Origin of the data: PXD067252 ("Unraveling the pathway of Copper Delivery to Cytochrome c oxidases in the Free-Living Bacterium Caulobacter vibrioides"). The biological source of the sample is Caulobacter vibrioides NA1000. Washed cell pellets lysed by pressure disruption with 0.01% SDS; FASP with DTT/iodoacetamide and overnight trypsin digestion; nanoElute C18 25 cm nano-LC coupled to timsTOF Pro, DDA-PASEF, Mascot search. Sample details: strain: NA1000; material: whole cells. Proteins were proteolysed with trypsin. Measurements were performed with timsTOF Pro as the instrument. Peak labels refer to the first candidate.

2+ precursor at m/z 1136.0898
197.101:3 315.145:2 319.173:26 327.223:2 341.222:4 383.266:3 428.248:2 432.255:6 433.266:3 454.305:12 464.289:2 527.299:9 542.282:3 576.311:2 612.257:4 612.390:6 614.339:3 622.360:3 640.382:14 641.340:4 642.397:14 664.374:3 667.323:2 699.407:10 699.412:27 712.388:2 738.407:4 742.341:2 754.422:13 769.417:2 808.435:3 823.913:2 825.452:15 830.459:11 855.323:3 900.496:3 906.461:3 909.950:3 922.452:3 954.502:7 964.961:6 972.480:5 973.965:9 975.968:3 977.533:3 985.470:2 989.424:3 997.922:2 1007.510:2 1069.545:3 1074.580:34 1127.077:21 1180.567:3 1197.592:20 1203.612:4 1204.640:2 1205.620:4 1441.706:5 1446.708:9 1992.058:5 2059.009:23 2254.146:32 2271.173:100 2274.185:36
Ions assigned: 319.173 y3 +SGR; 432.255 y4 +I; 642.397 y6 +PL; 699.412 y7 +G; 830.459 y8 +M; 977.533 y9 +F; 1074.580 y10 +P; 1203.612 y11 +E; 1446.708 y13 +EN; 2059.009 y19; 383.266 b4; 454.305 b5 +A; 640.382 b6 +W; 754.422 b7 +N; 825.452 b8 +A; 954.502 b9 +E; 1197.592 b11 +NE; 1441.706 b13 +PF; 964.961 y18-NH3++; 622.360 b6-H2O; 808.435 b8-NH3; 1180.567 b11-NH3; 612.390 a6; 1127.077 precursor-H2O++; 2271.173 precursor; 315.145 int. GAW; 341.222 int. VIGA
Peptide: LVIGAWNAENEPFMGPLISGR (very high)
Modifications: none; Calculated mass: 2270.1518 Da; Share of listed intensity explained: 68%; Bond coverage: 15 of 20; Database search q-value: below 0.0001; Measured neutral mass: 2270.165 Da